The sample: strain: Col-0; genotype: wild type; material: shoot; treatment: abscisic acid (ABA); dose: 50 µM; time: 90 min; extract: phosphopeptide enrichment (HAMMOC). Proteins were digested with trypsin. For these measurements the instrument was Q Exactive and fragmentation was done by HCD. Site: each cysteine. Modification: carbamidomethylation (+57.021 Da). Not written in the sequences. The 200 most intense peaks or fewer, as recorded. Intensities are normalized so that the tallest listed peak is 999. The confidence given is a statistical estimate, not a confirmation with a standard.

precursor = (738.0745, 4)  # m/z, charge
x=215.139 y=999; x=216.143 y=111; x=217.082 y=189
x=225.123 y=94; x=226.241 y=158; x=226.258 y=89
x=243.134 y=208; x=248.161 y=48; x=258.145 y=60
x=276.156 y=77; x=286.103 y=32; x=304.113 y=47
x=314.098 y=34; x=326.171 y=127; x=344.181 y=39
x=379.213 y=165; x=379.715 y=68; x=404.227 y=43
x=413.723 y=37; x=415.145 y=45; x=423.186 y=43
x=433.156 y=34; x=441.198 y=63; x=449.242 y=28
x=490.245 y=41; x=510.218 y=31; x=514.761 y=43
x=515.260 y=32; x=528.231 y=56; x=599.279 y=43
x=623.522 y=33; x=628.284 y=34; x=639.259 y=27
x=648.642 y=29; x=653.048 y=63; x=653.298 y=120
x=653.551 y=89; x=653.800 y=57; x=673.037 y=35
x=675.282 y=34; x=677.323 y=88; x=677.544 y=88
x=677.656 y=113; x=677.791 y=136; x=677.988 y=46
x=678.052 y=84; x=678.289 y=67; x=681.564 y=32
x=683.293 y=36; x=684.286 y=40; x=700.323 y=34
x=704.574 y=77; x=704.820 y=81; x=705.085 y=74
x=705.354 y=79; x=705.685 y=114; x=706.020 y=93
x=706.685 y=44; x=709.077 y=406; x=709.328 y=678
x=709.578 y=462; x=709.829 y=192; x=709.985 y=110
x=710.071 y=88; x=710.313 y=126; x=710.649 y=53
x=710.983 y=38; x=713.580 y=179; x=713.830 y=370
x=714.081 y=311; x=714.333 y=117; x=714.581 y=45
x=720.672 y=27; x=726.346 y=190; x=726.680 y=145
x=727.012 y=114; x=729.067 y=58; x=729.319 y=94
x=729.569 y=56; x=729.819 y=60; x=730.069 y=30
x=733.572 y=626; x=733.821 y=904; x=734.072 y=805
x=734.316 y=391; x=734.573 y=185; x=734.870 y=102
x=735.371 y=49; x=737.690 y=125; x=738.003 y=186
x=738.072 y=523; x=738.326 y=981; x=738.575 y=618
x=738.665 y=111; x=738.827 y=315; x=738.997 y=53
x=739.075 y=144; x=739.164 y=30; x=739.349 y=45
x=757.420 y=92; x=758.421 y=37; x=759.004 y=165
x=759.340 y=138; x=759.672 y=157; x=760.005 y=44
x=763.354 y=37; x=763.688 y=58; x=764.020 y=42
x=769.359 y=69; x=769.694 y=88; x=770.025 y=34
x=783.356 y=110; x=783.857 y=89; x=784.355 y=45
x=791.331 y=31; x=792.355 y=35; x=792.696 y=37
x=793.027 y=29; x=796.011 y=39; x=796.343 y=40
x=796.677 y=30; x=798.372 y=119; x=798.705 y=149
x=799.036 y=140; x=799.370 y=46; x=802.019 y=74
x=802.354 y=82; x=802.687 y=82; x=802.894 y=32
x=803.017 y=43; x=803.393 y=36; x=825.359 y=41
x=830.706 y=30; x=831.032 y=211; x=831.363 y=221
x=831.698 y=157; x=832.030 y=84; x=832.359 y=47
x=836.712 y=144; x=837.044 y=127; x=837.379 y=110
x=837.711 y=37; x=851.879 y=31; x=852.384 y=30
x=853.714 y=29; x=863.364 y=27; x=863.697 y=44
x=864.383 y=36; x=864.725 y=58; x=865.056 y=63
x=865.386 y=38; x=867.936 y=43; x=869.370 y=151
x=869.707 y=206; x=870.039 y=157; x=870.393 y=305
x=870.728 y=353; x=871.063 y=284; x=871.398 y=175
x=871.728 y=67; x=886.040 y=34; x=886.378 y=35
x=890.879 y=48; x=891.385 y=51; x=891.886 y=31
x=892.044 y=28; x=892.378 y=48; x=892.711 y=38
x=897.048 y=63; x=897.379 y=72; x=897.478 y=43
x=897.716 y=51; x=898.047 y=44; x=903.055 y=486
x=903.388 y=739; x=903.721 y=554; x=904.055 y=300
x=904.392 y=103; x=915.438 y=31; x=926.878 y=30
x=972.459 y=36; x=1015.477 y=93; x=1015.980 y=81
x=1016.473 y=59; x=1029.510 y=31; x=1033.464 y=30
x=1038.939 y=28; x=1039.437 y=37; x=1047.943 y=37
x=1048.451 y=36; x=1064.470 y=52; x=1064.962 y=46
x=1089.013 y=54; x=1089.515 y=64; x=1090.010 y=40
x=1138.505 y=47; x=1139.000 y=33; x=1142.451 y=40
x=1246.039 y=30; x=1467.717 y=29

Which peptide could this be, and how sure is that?
EITDSEFSNSHHPQVDMAS(+79.97)PVREEK
Estimated confidence: very strong

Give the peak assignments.
  215.14 a2
  216.14 a2 isotope
  217.08 internal-TD
  225.12 b2-H2O
  243.13 b2
  258.15 y2-H2O
  276.16 y2
  286.10 internal-TDS-H2O
  304.11 internal-TDS
  326.17 b3-H2O
  344.18 b3
  379.21 y6 2+
  379.72 y6 2+ isotope
  413.72 y7-H3PO4 2+
  433.16 internal-TDSE
  441.20 b4-H2O
  449.24 y8-H3PO4 2+
  514.76 y9-H3PO4 2+
  515.26 y9-H3PO4 2+ isotope
  528.23 b5-H2O
  675.28 b6
  677.54 y23 4+
  677.79 y23 4+ isotope
  684.29 b12-NH3 2+
  709.99 y18 3+
  710.31 y18 3+ isotope
  710.65 y18 3+ 2nd isotope
  710.98 y18 3+ 3rd isotope
  713.58 parent-H3PO4 4+
  713.83 parent-H3PO4 4+ isotope
  714.08 parent-H3PO4 4+ 2nd isotope
  714.33 parent-H3PO4 4+ 3rd isotope
  733.57 parent-H2O 4+
  733.82 parent-NH3 4+
  734.07 parent-NH3 4+ isotope
  738.07 parent 4+
  738.33 parent 4+ isotope
  738.58 parent 4+ 2nd isotope
  738.83 parent 4+ 3rd isotope
  757.42 y6
  758.42 y6 isotope
  759.00 y19 3+
  759.34 y19 3+ isotope
  759.67 y19 3+ 2nd isotope
  760.01 y19 3+ 3rd isotope
  783.36 y13 2+
  783.86 y13 2+ isotope
  784.36 y13 2+ 2nd isotope
  802.02 y20 3+
  802.35 y20 3+ isotope
  802.69 y20 3+ 2nd isotope
  802.89 y14-H3PO4 2+
  803.02 y20 3+ 3rd isotope
  803.39 y14-H3PO4 2+ isotope
  831.03 y21 3+
  831.36 y21 3+ isotope
  831.70 y21 3+ 2nd isotope
  832.03 y21 3+ 3rd isotope
  851.88 y14 2+
  852.38 y14 2+ isotope
  869.37 y22 3+
  869.71 y22 3+ isotope
  870.04 y22 3+ 2nd isotope
  892.04 b23 3+
  892.38 b23 3+ isotope
  892.71 b23 3+ 2nd isotope
  897.48 y8-H3PO4
  903.06 y23 3+
  903.39 y23 3+ isotope
  903.72 y23 3+ 2nd isotope
  904.06 y23 3+ 3rd isotope
  1015.48 y18-H3PO4 2+
  1015.98 y18-H3PO4 2+ isotope
  1016.47 y18-H3PO4 2+ 2nd isotope
  1047.94 b19-H3PO4 2+
  1048.45 b19-H3PO4 2+ isotope
  1064.47 y18 2+
  1089.01 y19-H3PO4 2+
  1089.52 y19-H3PO4 2+ isotope
  1090.01 y19-H3PO4 2+ 2nd isotope
  1246.04 y21 2+
  1467.72 y13-H3PO4